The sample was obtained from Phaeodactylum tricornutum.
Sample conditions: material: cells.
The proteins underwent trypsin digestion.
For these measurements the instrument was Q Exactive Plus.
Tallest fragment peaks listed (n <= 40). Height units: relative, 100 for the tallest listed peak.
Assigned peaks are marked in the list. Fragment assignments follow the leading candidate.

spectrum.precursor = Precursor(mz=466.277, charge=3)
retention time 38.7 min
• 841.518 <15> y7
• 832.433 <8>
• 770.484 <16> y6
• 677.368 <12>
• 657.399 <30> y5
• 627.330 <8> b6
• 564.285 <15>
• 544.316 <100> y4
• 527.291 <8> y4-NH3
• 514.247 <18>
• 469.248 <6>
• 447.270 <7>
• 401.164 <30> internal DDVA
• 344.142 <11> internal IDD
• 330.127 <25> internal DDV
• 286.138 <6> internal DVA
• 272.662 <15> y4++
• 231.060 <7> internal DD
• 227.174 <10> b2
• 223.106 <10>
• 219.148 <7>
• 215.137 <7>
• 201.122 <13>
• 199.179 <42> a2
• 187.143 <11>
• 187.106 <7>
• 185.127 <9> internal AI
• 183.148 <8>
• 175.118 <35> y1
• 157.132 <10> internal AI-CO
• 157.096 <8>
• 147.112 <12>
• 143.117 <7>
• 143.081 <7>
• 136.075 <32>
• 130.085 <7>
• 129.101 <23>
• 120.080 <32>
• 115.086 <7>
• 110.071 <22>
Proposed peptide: IIDDVAILPSK(cam)R (confidence 75%)